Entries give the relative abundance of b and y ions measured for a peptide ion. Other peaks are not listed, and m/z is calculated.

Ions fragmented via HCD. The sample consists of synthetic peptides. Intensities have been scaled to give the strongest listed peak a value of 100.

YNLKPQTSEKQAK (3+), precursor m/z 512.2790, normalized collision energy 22
147.113 -- 3 <y1>
218.150 -- 1 <y2>
237.655 -- 2 <y4^2>
278.114 -- 43 <b2>
345.693 -- 4 <y6^2>
346.208 -- 1 <y3>
391.198 -- 6 <b3>
396.217 -- 3 <y7^2>
423.229 -- 3 <b7^2>
466.745 -- 1 <b8^2>
474.303 -- 4 <y4>
508.772 -- 52 <y9^2>
519.293 -- 1 <b4>
531.267 -- 1 <b9^2>
572.820 -- 36 <y10^2>
603.346 -- 5 <y5>
629.362 -- 100 <y11^2>
686.383 -- 62 <y12^2>
690.378 -- 6 <y6>
694.862 -- 6 <b12^2>
744.404 -- 1 <b6>
791.426 -- 4 <y7>
1016.537 -- 6 <y9>

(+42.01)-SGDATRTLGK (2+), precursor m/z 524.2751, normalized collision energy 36
147.113 -- 51 <y1>
187.071 -- 4 <b2>
204.134 -- 100 <y2>
302.098 -- 46 <b3>
315.646 -- 5 <b6^2>
317.218 -- 9 <y3>
338.211 -- 6 <y6^2>
373.135 -- 11 <b4>
373.730 -- 74 <y7^2>
418.266 -- 12 <y4>
431.243 -- 21 <y8^2>
459.754 -- 87 <y9^2>
574.367 -- 27 <y5>
630.284 -- 20 <b6>
675.415 -- 79 <y6>
731.332 -- 43 <b7>
746.452 -- 83 <y7>
844.416 -- 56 <b8>
861.479 -- 32 <y8>
901.437 -- 62 <b9>
918.500 -- 69 <y9>

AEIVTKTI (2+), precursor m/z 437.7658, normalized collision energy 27
132.102 -- 7 <y1>
201.087 -- 100 <b2>
233.150 -- 8 <y2>
281.184 -- 4 <y5^2>
314.171 -- 23 <b3>
337.726 -- 14 <y6^2>
361.245 -- 19 <y3>
413.239 -- 3 <b4>
462.292 -- 55 <y4>
514.287 -- 2 <b5>
561.361 -- 62 <y5>
674.445 -- 56 <y6>
743.430 -- 4 <b7>
803.487 -- 2 <y7>

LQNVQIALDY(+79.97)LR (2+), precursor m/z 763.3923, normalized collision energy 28
175.119 -- 5 <y1>
242.150 -- 53 <b2>
288.203 -- 2 <y2>
356.193 -- 44 <b3>
455.261 -- 28 <b4>
531.233 -- 11 <y3>
536.265 -- 1 <y8^2>
583.320 -- 12 <b5>
642.821 -- 2 <y10^2>
646.260 -- 21 <y4>
696.404 -- 7 <b6>
706.850 -- 4 <y11^2>
759.344 -- 33 <y5>
767.441 -- 2 <b7>
830.381 -- 100 <y6>
943.465 -- 68 <y7>
1071.523 -- 19 <y8>
1170.592 -- 28 <y9>
1284.635 -- 63 <y10>

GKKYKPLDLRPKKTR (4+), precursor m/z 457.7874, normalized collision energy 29
175.119 -- 10 <y1>
186.124 -- 25 <b2>
300.203 -- 5 <y7^3>
303.192 -- 21 <b5^2>
314.219 -- 4 <b3>
315.208 -- 2 <y5^2>
351.719 -- 5 <b6^2>
400.580 -- 3 <b10^3>
408.261 -- 16 <b7^2>
408.591 -- 53 <y10^3>
449.801 -- 100 <y7^2>
451.289 -- 6 <y11^3>
465.774 -- 22 <b8^2>
477.282 -- 10 <b4>
505.644 -- 12 <y12^3>
507.314 -- 46 <y8^2>
548.342 -- 89 <y13^3>
563.856 -- 21 <y9^2>
605.377 -- 10 <b5>
612.383 -- 76 <y10^2>
676.430 -- 8 <y11^2>
757.962 -- 11 <y12^2>

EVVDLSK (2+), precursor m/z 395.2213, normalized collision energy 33
147.113 -- 54 <y1>
229.118 -- 13 <b2>
234.145 -- 80 <y2>
281.166 -- 8 <y5^2>
328.187 -- 5 <b3>
347.229 -- 45 <y3>
462.256 -- 100 <y4>
561.324 -- 75 <y5>
660.393 -- 6 <y6>

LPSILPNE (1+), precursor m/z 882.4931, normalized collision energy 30
211.144 -- 6 <b2>
262.103 -- 9 <y2>
298.176 -- 52 <b3>
359.156 -- 79 <y3>
411.260 -- 100 <b4>
472.240 -- 26 <y4>
524.344 -- 33 <b5>

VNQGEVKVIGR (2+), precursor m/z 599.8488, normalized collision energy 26
175.119 -- 5 <y1>
214.119 -- 27 <b2>
232.140 -- 23 <y2>
342.177 -- 15 <b3>
345.224 -- 24 <y3>
399.199 -- 5 <b4>
429.264 -- 4 <y8^2>
444.293 -- 31 <y4>
484.282 -- 14 <b9^2>
493.293 -- 60 <y9^2>
528.241 -- 12 <b5>
550.315 -- 100 <y10^2>
572.388 -- 31 <y5>
627.310 -- 6 <b6>
671.456 -- 35 <y6>
755.405 -- 2 <b7>
800.499 -- 16 <y7>
854.473 -- 15 <b8>
857.520 -- 73 <y8>
967.557 -- 12 <b9>
985.579 -- 38 <y9>
1024.579 -- 2 <b10>
1099.622 -- 2 <y10>

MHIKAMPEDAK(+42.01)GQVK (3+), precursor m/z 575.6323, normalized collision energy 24
147.113 -- 10 <y1>
246.181 -- 5 <y2>
269.107 -- 45 <b2>
301.187 -- 2 <y5^2>
336.706 -- 7 <y6^2>
356.685 -- 6 <b6^2>
382.191 -- 11 <b3>
394.219 -- 10 <y7^2>
405.212 -- 9 <b7^2>
431.261 -- 31 <y4>
469.733 -- 35 <b8^2>
507.267 -- 91 <y9^2>
527.246 -- 30 <b9^2>
562.765 -- 17 <b10^2>
572.787 -- 5 <y10^2>
581.323 -- 11 <b5>
601.367 -- 28 <y5>
647.818 -- 16 <b11^2>
676.328 -- 4 <b12^2>
712.363 -- 39 <b6>
728.895 -- 100 <y13^2>
740.358 -- 13 <b13^2>
787.431 -- 47 <y7>
789.892 -- 13 <b14^2>
797.424 -- 45 <y14^2>
916.473 -- 16 <y8>
938.459 -- 8 <b8>
1013.526 -- 24 <y9>
1053.486 -- 5 <b9>
1124.523 -- 3 <b10>
1144.567 -- 1 <y10>
1215.604 -- 5 <y11>